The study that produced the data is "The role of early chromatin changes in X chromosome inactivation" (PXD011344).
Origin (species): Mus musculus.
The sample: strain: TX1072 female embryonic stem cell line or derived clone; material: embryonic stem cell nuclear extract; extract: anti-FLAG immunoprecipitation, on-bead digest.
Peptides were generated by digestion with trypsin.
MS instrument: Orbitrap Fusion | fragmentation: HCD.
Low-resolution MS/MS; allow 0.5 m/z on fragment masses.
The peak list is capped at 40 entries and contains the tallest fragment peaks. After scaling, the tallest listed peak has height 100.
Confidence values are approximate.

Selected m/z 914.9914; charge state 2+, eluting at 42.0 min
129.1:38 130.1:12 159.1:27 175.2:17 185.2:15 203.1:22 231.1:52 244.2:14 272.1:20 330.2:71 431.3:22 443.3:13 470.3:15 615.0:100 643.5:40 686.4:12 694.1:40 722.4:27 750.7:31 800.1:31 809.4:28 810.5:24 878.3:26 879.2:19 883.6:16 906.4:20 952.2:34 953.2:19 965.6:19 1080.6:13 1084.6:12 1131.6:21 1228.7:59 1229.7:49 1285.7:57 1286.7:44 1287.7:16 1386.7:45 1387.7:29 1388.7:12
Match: MVVITGPPEAQFKAQGR [99%]
Modified residues: none
Theoretical neutral mass: 1827.9665 Da
Precursor mass error: +0.9 ppm
Explained intensity: 63%
Bonds covered: 8 of 16
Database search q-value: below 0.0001
Taxon: Mus musculus
Marked peaks:
175.2  y1
431.3  y4
1131.6  y10
1228.7  y11
615.0  y11++
1285.7  y12
643.5  y12++
1386.7  y13
694.1  y13++
750.7  y14++
800.1  y15++
231.1  b2
330.2  b3
443.3  b4
203.1  a2
1229.7  y11 isotope
1286.7  y12 isotope
1387.7  y13 isotope